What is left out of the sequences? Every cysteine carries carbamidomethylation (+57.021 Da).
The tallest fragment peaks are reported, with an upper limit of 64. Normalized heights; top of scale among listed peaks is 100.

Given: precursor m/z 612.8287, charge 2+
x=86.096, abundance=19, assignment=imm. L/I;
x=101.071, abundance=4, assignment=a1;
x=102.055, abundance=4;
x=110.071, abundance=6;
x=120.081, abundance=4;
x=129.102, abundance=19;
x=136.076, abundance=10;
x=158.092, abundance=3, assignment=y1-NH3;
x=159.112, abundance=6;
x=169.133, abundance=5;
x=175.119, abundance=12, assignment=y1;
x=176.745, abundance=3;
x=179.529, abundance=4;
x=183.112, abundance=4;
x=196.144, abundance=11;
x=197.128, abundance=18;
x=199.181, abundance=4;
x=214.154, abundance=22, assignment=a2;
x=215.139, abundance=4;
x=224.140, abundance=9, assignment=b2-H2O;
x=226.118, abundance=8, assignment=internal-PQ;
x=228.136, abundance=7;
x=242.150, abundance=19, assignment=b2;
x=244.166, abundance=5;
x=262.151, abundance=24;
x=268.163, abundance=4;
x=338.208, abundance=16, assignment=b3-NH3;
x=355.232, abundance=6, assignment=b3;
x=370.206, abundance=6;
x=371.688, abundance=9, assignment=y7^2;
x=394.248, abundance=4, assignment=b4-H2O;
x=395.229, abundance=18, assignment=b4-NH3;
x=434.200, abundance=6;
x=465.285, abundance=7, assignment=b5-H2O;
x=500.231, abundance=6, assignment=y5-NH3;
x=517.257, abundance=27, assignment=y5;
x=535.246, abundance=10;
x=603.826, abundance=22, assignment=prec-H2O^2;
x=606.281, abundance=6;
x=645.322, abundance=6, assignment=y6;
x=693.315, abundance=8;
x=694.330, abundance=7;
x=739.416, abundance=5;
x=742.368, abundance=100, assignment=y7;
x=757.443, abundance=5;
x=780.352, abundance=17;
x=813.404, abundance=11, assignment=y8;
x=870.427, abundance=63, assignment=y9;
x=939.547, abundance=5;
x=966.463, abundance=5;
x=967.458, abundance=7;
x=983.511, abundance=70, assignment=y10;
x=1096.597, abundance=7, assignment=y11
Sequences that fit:
* QLLGAPQPMGGR [very high, 99%]
Modified residues: none | Calculated monoisotopic mass: 1223.6445 Da | Bond coverage: 8 of 11 | From protein: PSP protein (TGME49_314740, S8G2M6)

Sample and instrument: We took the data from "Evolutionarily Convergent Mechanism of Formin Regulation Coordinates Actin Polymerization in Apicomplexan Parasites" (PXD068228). The sample derives from Toxoplasma gondii ME49. Conditions of this sample: strain: ME49; extract: in-gel tryptic digest. Digest: trypsin. The data come from Orbitrap Eclipse.